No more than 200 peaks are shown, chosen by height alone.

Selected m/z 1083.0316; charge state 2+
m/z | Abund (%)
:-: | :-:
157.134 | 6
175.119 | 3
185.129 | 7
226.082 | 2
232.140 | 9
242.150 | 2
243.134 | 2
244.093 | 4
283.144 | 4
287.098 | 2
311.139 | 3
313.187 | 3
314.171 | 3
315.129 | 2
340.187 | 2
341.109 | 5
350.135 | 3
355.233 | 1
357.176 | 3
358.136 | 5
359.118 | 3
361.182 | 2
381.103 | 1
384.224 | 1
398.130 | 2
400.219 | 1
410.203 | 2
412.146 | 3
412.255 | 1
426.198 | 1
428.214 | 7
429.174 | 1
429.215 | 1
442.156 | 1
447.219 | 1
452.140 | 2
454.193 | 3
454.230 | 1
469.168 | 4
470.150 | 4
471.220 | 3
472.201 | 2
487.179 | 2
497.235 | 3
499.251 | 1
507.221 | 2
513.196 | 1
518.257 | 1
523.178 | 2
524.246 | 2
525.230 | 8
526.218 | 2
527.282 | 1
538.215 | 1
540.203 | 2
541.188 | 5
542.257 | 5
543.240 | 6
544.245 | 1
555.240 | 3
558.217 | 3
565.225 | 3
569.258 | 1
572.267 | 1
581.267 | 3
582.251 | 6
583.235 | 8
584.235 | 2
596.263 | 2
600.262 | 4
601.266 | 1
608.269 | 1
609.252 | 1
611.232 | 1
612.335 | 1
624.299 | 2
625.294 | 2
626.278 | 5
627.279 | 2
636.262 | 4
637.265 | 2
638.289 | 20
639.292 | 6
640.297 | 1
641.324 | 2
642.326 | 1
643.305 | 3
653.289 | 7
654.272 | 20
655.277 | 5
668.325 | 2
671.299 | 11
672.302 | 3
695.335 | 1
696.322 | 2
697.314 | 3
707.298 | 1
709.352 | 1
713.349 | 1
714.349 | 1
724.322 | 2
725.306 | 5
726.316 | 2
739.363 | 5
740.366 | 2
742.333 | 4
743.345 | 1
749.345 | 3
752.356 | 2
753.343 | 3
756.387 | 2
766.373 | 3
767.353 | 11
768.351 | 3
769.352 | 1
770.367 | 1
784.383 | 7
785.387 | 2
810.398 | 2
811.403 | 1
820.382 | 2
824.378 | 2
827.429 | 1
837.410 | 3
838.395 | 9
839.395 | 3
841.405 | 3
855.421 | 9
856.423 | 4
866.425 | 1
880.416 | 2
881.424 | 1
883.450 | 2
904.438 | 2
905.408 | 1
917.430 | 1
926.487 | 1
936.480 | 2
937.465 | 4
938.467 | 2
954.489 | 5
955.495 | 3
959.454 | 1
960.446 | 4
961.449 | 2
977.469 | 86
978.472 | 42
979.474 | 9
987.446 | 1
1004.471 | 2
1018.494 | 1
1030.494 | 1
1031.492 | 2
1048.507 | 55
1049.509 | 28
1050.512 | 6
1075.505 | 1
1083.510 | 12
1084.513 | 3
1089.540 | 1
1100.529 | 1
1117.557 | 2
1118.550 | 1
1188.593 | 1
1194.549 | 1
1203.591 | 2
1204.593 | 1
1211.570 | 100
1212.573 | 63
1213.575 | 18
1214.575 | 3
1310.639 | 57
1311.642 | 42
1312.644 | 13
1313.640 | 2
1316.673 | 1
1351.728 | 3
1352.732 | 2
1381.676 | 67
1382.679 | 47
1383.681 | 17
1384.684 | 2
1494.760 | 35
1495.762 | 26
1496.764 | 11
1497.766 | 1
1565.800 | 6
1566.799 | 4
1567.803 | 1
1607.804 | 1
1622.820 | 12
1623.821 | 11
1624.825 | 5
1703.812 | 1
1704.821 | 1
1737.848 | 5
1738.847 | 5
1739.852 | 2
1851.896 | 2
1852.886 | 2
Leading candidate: ALENDGALAVYAPLEGGYEGR [almost certain]
Error: +2.3 ppm
Share of listed intensity explained: 85%
Bonds covered: 18 of 20
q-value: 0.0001
Protein's organism: Synechocystis sp.
Fragment annotation: 1211.570 = y11, 977.469 = y9, 1381.676 = y13, 1212.573 = y11 iso1, 1310.639 = y12, 1048.507 = y10, 1382.679 = y13 iso1, 1311.642 = y12 iso1, 978.472 = y9 iso1, 1494.760 = y14, 1049.509 = y10 iso1, 1495.762 = y14 iso1, 638.289 = y6, 654.272 = b7-NH3, 1213.575 = y11 iso2, 1383.681 = y13 iso2, 1312.644 = y12 iso2, 1622.820 = y16, 767.353 = b8-NH3, 671.299 = b7, 1623.821 = y16 iso1, 1496.764 = y14 iso2, 979.474 = y9 iso2, 838.395 = b9-NH3, 232.140 = y2, 855.421 = b9, 525.230 = b5-H2O, 583.235 = b6-NH3, 428.214 = b4, 185.129 = b2, 784.383 = b8, 653.289 = b7-H2O, 1050.512 = y10 iso2, 157.134 = a2, 582.251 = b6-H2O, 1565.800 = y15, 543.240 = b5, 639.292 = y6 iso1, 954.489 = b10, 655.277 = b7-NH3 iso1, 358.136 = NDGA internal, 341.109 = END-H2O internal, 1737.848 = y17, 1738.847 = y17 iso1, 1624.825 = y16 iso2, 739.363 = y14-NH3^2, 1566.799 = y15 iso1, 600.262 = b6, 244.093 = EN internal, 856.423 = b9 iso1, 937.465 = b10-NH3, 960.446 = y9-NH3, 357.176 = LEN internal, 672.302 = b7 iso1, 768.351 = b8-NH3 iso1, 350.135 = GYE internal, 314.171 = b3, 359.118 = END internal, 837.410 = b9-H2O, 313.187 = GALA internal, 643.305 = a7, 955.495 = b10 iso1, 766.373 = b8-H2O, 839.395 = b9-NH3 iso1, 581.267 = y5, 175.119 = y1, 1214.575 = y11 iso3, 226.082 = EN-H2O internal, 361.182 = y3, 1384.684 = y13 iso3, 785.387 = b8 iso1, 524.246 = y4, 472.201 = LEND internal, 243.134 = LE internal, 1852.886 = y18 iso1, 756.387 = a8, 242.150 = GAL internal, 287.098 = NDG internal, 584.235 = b6-NH3 iso1, 936.480 = b10-H2O, 880.416 = y8, 507.221 = y4-NH3, 1851.896 = y18, 410.203 = b4-H2O, 938.467 = b10-NH3 iso1, 1313.640 = y12 iso3, 1117.557 = b11, 526.218 = b5-NH3, 340.187 = PLE internal, 1739.852 = y17 iso2, 961.449 = y9-NH3 iso1, 1567.803 = y15 iso2, 1100.529 = b11-NH3, 827.429 = a9, 1194.549 = y11-NH3, 881.424 = y8 iso1, 544.245 = b5 iso1, 1030.494 = y10-H2O, 1497.766 = y14 iso3, 1188.593 = b12, 454.230 = PLEGG internal, 959.454 = y9-H2O, 640.297 = y6 iso2, 601.266 = b6 iso1, 400.219 = a4, 572.267 = a6, 1118.550 = b11 iso1, 355.233 = ALAV internal, 429.215 = b4 iso1, 769.352 = b8-NH3 iso2

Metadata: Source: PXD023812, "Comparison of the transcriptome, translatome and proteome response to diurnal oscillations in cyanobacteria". Species: Synechocystis sp. PCC 6803 substr. GT-I. The sample: strain: PCC 6803 substrain GT-I; material: cells; medium: BG-11; setting: turbidostat photobioreactor, artificial day-night light regime, 7% CO2. Proteins were proteolysed with trypsin. Acquired on Q Exactive HF with HCD.